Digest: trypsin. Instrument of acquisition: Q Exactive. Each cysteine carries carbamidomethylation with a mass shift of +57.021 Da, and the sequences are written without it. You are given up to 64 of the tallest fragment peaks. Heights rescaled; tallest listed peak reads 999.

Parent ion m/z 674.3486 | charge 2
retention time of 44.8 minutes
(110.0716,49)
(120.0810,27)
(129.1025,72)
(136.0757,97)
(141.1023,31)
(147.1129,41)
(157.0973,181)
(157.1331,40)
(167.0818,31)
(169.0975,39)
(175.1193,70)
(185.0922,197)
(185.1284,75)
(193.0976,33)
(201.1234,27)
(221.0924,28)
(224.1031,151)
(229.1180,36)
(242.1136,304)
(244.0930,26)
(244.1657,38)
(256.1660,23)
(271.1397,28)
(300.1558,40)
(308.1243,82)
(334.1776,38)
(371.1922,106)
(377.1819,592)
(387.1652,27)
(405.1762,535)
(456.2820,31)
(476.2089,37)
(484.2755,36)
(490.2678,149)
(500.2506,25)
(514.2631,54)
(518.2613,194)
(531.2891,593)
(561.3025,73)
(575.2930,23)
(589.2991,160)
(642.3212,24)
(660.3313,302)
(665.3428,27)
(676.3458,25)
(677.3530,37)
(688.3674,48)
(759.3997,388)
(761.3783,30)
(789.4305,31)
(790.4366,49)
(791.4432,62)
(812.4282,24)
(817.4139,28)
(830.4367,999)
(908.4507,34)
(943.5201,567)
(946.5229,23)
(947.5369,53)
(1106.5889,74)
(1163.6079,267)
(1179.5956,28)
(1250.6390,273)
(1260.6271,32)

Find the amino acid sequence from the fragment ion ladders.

With a charge of 2+, the precursor at m/z 674.3486 amounts to 1346.683 Da as a neutral molecule.

The y series goes from the C-terminus, and its starting value is water plus a proton (19.018):
y1 175.1193: +156.1015 = R
y ion 531.2891: +356.1698 = a stretch that the mass alone does not identify
y ion 660.3313: +129.0422 = E
y ion 759.3997: +99.0684 = V
y ion 830.4367: +71.0370 = A
y ion 943.5201: +113.0834 = L/I
y ion 1106.5889: +163.0688 = Y
y ion 1163.6079: +57.0190 = G
y ion 1250.6390: +87.0311 = S
Beyond the last y ion, up to the whole peptide (MH+): 97.05 = P

b ladder, read from the N-terminal end, beginning with a proton (1.007):
b2 185.0922: +184.0849 = a gap, perhaps P + S
b3 242.1136: +57.0214 = G
b4 405.1762: +163.0626 = Y
b5 518.2613: +113.0851 = L/I
b6 589.2991: +71.0378 = A
b7 688.3674: +99.0683 = V
b8 817.4139: +129.0465 = E

Result: PSGYLAVE{356.1698}R, incomplete where a mass is shown. L is written for L/I.

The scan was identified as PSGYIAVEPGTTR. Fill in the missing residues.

The gap of 356.1698 is PGTT, calculated 356.170.
Total: 1346.683 Da calculated, 1346.683 Da from the precursor.

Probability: 0.99
Assigned peaks: imm(Y) = 136.0757; a2 = 157.0973; int. IA-CO = 157.1331; b2-H2O = 167.0818; y1 = 175.1193; b2 = 185.0922; int. IA = 185.1284; int. GY-CO = 193.0976; int. VE-CO = 201.1234; int. GY = 221.0924; b3-H2O = 224.1031; int. VE = 229.1180; b3 = 242.1136; int. AVE = 300.1558; int. SGY = 308.1243; int. GYI = 334.1776; a4 = 377.1819; b4-H2O = 387.1652; b4 = 405.1762; a5 = 490.2678; b5-H2O = 500.2506; y5-NH3 = 514.2631; b5 = 518.2613; y5 = 531.2891; a6 = 561.3025; b6 = 589.2991; y6-H2O = 642.3212; y6 = 660.3313; precursor-H2O^2 = 665.3428; b7 = 688.3674; y7 = 759.3997; y8-H2O = 812.4282; b8 = 817.4139; y8 = 830.4367; y9 = 943.5201; y10 = 1106.5889; y11 = 1163.6079; y12 = 1250.6390